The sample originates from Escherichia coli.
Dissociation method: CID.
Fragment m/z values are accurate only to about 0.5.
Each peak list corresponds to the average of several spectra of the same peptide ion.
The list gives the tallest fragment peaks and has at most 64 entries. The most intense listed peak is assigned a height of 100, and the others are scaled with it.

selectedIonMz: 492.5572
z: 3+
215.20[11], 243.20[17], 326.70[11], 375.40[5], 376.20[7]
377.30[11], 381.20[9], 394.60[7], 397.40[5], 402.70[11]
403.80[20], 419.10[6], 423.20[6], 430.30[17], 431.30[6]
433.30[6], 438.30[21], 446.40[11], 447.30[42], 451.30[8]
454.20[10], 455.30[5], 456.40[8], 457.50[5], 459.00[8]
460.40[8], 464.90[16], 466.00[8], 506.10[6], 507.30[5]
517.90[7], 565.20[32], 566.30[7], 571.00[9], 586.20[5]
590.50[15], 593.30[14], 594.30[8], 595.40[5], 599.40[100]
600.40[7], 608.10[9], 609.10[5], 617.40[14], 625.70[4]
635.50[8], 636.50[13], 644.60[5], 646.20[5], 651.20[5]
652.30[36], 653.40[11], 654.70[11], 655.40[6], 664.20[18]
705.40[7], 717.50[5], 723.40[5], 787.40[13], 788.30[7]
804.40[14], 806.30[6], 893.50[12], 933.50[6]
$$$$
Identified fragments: 423.20 is y3, 565.20 is y5, 652.30 is y6, 326.70 is y6(2+), 377.30 is y7(2+), 617.40 is y11(2+), 243.20 is b2, 636.50 is b5, 723.40 is b6, 456.40 is b8(2+), 403.80 is b7-H2O(2+), 893.50 is b8-H2O, 447.30 is b8-H2O(2+), 215.20 is a2, 566.30 is y5+i, 653.40 is y6+i
Best hit: IEYTESTSAAM[+15.9949]EK - very strong
Molecular formula: C61H98N14O26S
Theoretical neutral mass: 1474.6497 Da
Protein's organism: Escherichia coli
Residues the ladder does not order: I1-E2, Y3-E5, M11-K13